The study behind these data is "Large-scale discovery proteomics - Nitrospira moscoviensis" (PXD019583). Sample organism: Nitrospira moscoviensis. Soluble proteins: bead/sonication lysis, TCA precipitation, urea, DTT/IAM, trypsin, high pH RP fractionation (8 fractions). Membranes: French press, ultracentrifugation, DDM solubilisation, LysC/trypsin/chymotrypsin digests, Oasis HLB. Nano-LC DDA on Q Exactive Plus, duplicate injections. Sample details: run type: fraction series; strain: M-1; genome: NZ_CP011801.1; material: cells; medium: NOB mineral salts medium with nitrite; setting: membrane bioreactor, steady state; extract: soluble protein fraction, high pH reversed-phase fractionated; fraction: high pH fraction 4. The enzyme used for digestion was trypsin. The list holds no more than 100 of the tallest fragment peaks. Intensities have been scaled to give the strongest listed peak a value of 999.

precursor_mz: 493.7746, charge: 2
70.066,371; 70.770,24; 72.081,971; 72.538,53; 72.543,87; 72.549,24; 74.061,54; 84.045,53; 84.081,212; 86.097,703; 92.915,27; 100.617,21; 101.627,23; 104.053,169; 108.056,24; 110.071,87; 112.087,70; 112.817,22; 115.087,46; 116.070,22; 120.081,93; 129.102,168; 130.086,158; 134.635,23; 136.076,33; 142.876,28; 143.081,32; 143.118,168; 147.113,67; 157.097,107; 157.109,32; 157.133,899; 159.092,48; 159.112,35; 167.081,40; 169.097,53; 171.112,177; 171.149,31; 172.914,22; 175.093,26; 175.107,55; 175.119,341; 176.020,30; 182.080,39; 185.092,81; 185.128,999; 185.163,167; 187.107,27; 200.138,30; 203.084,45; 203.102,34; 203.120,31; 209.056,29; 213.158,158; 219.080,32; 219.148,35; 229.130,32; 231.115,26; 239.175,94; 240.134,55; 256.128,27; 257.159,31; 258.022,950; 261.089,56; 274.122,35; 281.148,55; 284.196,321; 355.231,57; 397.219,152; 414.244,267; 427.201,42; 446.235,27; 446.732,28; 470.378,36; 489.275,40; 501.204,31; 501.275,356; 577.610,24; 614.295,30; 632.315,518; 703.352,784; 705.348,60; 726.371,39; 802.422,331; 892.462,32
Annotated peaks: 175.119 is y1 +R, 414.244 is y4 +PAA, 501.275 is y5 +S, 632.315 is y6 +M, 703.352 is y7 +A, 802.422 is y8 +V, 185.128 is b2 +AL, 284.196 is b3 +V, 355.231 is b4 +A, 157.109 is y1-H2O, 229.130 is y2-NH3, 397.219 is y4-NH3, 157.133 is a2, 115.087 is int AA-CO, 143.081 is int AA, 143.118 is int VA-CO, 157.097 is int SP-CO, 167.081 is int SP-H2O, 169.097 is int PA, 171.112 is int VA, 185.092 is int SP, 185.163 is int LV-CO, 203.084 is int AM, 213.158 is int LV, 219.080 is int MS, 240.134 is int PAA, 256.128 is int SPA, 70.066 is Imm-P, 72.081 is Imm-V, 86.097 is Imm-L/I, 104.053 is Imm-M, 112.087 is Imm-R-NH3
Proposed sequence: ALVAMSPAAR (99%)
Mods: none | Elemental formula: C42H75N13O12S | Theoretical neutral mass: 985.5379 Da | Mass error: -3.3 ppm | Share of listed intensity explained: 72% | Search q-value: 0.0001 | Protein match: Small ribosomal subunit protein uS9 (rpsI, A0A0K2GB35) | Taxon: Nitrospira moscoviensis | Precursor neutral mass: 985.535 Da